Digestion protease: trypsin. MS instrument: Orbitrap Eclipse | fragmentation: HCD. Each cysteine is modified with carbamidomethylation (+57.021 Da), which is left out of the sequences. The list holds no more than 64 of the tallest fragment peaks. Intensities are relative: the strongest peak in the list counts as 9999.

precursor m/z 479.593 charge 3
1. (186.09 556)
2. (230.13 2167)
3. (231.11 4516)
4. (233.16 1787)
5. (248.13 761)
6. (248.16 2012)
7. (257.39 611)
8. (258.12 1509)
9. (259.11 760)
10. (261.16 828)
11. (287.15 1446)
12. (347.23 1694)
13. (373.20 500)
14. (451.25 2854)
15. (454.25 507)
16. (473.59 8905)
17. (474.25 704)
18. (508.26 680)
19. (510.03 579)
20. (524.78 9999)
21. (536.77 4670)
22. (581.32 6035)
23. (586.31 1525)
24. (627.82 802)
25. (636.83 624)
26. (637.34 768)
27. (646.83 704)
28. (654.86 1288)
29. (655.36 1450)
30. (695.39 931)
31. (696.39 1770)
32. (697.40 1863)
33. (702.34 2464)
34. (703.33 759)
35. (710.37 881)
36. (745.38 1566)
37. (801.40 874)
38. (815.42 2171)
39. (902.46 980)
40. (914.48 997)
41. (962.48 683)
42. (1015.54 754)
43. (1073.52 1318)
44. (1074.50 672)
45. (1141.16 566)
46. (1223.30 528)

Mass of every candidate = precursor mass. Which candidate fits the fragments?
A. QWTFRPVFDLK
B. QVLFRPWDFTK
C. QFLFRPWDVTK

C, peptide QFLFRPWDVTK. Matching the b and y ions to the spectrum gives 1 for A, 2 for B and 8 for C.

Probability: 99%
Assigned peaks: 233.16 [internal FL-28]; 248.16 [y2]; 258.12 [b2-18]; 259.11 [b2-17]; 261.16 [internal FL]; 347.23 [y3]; 373.20 [y6(2+)]; 451.25 [y7(2+)]; 473.59 [precursor-18(3+)]; 524.78 [y8(2+)]; 536.77 [b8-18(2+)]; 581.32 [y9(2+)]; 586.31 [b9-18(2+)]; 636.83 [b10-18(2+)]; 654.86 [y10(2+)]; 655.36 [y10(2+) isotope]; 745.38 [y6]; 1073.52 [b8-17]